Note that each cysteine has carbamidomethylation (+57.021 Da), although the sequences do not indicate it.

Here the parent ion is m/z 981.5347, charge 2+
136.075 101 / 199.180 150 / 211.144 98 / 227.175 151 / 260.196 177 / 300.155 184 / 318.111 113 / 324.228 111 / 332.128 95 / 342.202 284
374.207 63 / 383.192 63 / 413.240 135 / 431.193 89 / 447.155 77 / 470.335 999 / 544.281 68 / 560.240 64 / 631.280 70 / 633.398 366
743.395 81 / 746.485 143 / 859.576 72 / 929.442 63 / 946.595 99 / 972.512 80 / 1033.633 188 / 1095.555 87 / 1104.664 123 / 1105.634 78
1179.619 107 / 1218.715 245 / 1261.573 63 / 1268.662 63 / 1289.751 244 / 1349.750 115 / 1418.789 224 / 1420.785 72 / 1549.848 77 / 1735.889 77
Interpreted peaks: y2 (260.196), y4 (470.335), y5 (633.398), y6 (746.485), y7 (859.576), y8 (946.595), y9 (1033.633), y10 (1104.664), y11 (1218.715), y12 (1289.751), y13 (1418.789), y14 (1549.848), y16 (1735.889), b2 (227.175), b3 (342.202), b4 (413.240), b5 (544.281), b9 (929.442), a2 (199.180), internal PI (211.144), internal LDA (300.155), internal DAM (318.111), internal PIL (324.228), internal AME (332.128), internal LYP (374.207), internal LDAM (431.193), internal DAME (447.155), Y immonium (136.075)
Peptide call: ILDAMEANASSILYPILK
How sure: almost certain
Mods: none | Calculated mass: 1961.0544 Da | Intensity explained: 84% | Bonds covered: 14 of 17 | Source protein: GTP cyclohydrolase FolE2 (folE2, Q99W43) | Location: 214-231 | Species: Staphylococcus aureus | Measured neutral mass: 1961.055 Da

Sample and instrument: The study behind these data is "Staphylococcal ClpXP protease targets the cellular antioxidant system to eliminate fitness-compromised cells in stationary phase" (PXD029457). Sample species: Staphylococcus aureus. Protein digestion was performed with trypsin. Instrument | Orbitrap Fusion Lumos.